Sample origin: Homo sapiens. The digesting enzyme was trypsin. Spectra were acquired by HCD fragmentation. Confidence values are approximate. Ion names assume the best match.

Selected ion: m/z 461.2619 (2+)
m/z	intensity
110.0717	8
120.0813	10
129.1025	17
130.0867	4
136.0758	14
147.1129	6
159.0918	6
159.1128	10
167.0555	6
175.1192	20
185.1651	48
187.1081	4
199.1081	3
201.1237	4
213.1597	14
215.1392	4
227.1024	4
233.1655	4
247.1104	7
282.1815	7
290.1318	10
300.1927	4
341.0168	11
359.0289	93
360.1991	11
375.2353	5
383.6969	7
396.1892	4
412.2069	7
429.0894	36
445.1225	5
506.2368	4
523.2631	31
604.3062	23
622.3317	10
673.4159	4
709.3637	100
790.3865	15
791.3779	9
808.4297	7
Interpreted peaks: 175.1192 (y_1 +R) | 360.1991 (y_4 +GGA) | 523.2631 (y_5 +Y) | 622.3317 (y_6 +V) | 709.3637 (y_7 +S) | 808.4297 (y_8 +V) | 213.1597 (b_2 +LV) | 300.1927 (b_3 +S) | 506.2368 (y_5-NH3) | 282.1815 (b_3-H2O) | 185.1651 (a_2) | 159.1128 (int. VS-CO) | 187.1081 (int. VS) | 136.0758 (imm(Y))
Peptide: LVSVYGGAR
Assignment confidence: 99%
Other contenders: n/a
Formula: C41H68N12O12
Explained intensity: 48%
Cleavages seen: 6 of 8
Protein's organism: Homo sapiens
Stretches of unproven order: G6-A8